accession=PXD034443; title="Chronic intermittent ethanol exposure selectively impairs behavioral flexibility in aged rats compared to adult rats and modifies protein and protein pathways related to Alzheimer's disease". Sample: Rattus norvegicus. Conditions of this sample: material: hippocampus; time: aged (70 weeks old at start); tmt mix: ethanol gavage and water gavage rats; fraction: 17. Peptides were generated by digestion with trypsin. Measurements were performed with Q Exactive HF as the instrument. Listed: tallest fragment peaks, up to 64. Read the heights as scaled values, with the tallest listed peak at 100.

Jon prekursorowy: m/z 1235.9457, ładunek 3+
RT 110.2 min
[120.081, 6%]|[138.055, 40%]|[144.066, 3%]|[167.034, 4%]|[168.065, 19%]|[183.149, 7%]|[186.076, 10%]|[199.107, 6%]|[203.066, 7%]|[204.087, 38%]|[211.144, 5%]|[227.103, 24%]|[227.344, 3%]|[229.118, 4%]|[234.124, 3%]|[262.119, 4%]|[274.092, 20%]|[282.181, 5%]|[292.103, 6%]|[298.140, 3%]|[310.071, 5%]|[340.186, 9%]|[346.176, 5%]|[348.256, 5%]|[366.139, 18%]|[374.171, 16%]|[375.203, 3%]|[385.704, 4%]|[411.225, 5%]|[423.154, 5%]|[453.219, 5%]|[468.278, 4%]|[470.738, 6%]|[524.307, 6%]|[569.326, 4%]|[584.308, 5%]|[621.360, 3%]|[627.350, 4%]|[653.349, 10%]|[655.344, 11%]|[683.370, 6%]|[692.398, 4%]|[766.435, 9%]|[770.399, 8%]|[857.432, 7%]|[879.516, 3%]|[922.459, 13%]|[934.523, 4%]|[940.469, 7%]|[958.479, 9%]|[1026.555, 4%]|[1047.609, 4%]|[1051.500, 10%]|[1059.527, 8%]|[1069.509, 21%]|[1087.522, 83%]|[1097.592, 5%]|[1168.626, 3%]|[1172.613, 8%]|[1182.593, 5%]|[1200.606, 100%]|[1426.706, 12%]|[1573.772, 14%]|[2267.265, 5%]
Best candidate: (+304.21)-YTNSSTEIPEFPTAPEIALELLM(+15.99)AVNFLDC(+57.02), probability 0.90
Modifications: a TMTpro tag on the N-terminus, oxidation on M23 and carbamidomethylation on C30 | Formula: C160[13C]7H258N34[15N]2O54S2 | Calculated mass: 3704.8166 Da | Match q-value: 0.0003 | Precursor neutral mass: 3704.815 Da | Residues whose order the peaks leave open: P9-E10, P12-C30
Assignments:
m/z 120.081: F immonium
m/z 183.149: internal IP-CO
m/z 199.107: internal PT
m/z 211.144: internal IP
m/z 227.103: internal PE
m/z 229.118: internal LD
m/z 234.124: internal NF-CO
m/z 262.119: internal NF
m/z 298.140: internal APE
m/z 340.186: internal EIP
m/z 346.176: internal FPT
m/z 374.171: internal PEF
m/z 375.203: internal NFL
m/z 411.225: internal APEI
m/z 468.278: b1
m/z 524.307: internal PEIAL
m/z 569.326: b2
m/z 653.349: internal PEIALE
m/z 683.370: b3
m/z 770.399: b4
m/z 857.432: b5
m/z 940.469: b6-H2O
m/z 958.479: b6
m/z 1059.527: a7
m/z 1069.509: b7-H2O
m/z 1087.522: b7
m/z 1172.613: a8
m/z 1182.593: b8-H2O
m/z 1200.606: b8
m/z 1426.706: b10
m/z 1573.772: b11